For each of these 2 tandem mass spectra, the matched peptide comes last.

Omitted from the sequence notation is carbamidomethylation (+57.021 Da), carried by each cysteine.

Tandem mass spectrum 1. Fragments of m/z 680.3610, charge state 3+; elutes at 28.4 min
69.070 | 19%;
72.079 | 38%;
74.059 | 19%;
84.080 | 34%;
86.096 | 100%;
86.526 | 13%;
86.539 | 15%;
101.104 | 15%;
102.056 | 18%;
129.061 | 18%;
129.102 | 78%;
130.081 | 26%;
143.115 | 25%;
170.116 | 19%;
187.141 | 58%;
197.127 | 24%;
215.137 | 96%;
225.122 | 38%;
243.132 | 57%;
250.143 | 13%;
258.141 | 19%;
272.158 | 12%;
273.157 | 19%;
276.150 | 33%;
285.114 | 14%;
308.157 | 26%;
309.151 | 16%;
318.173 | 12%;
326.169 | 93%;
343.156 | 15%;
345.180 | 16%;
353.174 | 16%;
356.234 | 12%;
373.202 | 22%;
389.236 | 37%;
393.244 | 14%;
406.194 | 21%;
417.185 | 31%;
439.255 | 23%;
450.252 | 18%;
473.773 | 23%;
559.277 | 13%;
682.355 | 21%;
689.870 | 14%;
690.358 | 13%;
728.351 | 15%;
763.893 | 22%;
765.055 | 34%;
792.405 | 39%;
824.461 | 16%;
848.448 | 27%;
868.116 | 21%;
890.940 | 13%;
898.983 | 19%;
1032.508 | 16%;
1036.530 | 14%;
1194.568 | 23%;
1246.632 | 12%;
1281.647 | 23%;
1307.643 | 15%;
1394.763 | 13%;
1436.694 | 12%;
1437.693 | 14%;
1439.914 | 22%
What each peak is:
- 74.059: y1++
- 276.150: y2
- 389.236: y3
- 689.870: y11++
- 848.448: y14++
- 898.983: y15++
- 243.132: b2
- 129.102: y1-H2O
- 258.141: y2-H2O
- 225.122: b2-H2O
- 326.169: b3-H2O
- 439.255: b4-H2O
- 102.056: a1
- 215.137: a2
- 272.158: int. TLG
- 406.194: int. YIE
- 72.079: immonium V
- 84.080: immonium K-NH3
- 86.096: immonium L/I
Interpretation: EITLGFVDLLRDDYIEK (90%)
Mass error: -0.5 ppm; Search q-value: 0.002; Precursor neutral mass: 2038.061 Da

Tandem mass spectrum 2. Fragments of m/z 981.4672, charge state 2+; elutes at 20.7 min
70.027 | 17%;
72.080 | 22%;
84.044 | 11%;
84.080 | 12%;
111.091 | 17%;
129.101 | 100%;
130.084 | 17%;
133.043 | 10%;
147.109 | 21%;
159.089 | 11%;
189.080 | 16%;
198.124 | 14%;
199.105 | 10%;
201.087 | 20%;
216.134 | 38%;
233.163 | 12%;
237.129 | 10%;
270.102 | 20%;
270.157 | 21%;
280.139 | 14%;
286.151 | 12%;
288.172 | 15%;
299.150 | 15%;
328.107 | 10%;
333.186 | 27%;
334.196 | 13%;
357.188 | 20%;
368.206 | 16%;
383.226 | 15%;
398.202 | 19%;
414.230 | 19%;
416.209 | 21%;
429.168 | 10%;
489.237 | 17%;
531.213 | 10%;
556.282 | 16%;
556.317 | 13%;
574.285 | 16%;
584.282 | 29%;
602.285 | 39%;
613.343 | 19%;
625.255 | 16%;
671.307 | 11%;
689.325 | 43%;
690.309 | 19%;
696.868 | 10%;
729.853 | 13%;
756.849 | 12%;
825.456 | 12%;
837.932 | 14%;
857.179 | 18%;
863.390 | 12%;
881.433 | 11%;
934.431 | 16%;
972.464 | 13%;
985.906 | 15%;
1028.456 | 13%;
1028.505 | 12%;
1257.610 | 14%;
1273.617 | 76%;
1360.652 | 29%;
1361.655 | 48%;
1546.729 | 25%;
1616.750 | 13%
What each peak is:
- 333.186: y2
- 934.431: y8
- 1273.617: y11
- 1360.652: y12
- 1546.729: y13
- 837.932: y14++
- 881.433: y15++
- 201.087: b2
- 416.209: b4
- 602.285: b5
- 689.325: b6
- 1028.505: b9
- 129.101: y1-H2O
- 130.084: y1-NH3
- 398.202: b4-H2O
- 584.282: b5-H2O
- 671.307: b6-H2O
- 756.849: b14-H2O++
- 972.464: parent-H2O++
- 72.080: immonium V
- 84.044: immonium E-H2O
- 84.080: immonium K-NH3
- 133.043: immonium C(cam)
- 159.089: immonium W
Interpretation: EASKWSPELAAACEVWK (90%)
Mass error: -7.9 ppm; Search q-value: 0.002; Precursor neutral mass: 1960.920 Da

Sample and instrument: The digestion used trypsin. The experiment used 6540 Q-TOF LC/MS as its mass spectrometer.